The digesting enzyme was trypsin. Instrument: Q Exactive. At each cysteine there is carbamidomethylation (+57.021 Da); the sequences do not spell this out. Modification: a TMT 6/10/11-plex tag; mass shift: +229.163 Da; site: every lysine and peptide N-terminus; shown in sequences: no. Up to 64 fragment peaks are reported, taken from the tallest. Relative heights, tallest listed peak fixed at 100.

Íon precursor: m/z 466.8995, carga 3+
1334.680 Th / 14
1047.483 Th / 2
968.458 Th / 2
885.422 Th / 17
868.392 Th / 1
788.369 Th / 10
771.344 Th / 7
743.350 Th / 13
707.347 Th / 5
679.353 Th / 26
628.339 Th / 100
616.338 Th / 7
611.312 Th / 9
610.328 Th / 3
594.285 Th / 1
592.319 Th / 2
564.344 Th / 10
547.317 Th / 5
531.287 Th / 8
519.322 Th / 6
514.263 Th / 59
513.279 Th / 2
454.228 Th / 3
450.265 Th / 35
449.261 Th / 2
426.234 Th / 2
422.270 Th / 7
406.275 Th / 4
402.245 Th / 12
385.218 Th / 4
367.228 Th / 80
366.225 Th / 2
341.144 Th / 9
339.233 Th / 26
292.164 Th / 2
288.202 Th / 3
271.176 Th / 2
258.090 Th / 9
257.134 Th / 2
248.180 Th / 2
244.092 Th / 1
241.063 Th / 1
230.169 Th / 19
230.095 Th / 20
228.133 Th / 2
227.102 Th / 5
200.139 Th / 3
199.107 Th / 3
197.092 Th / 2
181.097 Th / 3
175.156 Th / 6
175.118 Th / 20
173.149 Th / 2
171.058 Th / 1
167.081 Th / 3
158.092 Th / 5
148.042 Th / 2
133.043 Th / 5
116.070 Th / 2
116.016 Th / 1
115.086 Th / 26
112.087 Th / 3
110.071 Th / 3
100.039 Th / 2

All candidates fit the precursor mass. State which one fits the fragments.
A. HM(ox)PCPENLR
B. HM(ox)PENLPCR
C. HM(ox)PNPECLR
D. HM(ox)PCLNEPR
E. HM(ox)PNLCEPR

Candidate A, HM(ox)PCPENLR.

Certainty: confident
Fragment matches: 175.12 (y1), 288.20 (y2), 402.25 (y3), 531.29 (y4), 628.34 (y5), 788.37 (y6), 885.42 (y7), 367.23 (b1), 514.26 (b2), 611.31 (b3), 771.34 (b4), 868.39 (b5), 158.09 (y1-NH3), 271.18 (y2-NH3), 385.22 (y3-NH3), 513.28 (y4-H2O), 610.33 (y5-H2O), 968.46 (y8-CH4SO), 450.27 (b2-CH4SO), 547.32 (b3-CH4SO), 707.35 (b4-CH4SO), 1047.48 (b7-CH4SO), 339.23 (a1), 743.35 (a4), 199.11 (PE-CO internal), 200.14 (NL-CO internal), 227.10 (PE internal), 228.13 (NL internal), 230.10 (PC-CO internal), 244.09 (EN internal), 258.09 (PC internal), 341.14 (PEN internal), 454.23 (PENL internal), 110.07 (immonium H), 112.09 (immonium R-NH3), 133.04 (immonium C(cam)), 230.17 (whole tag)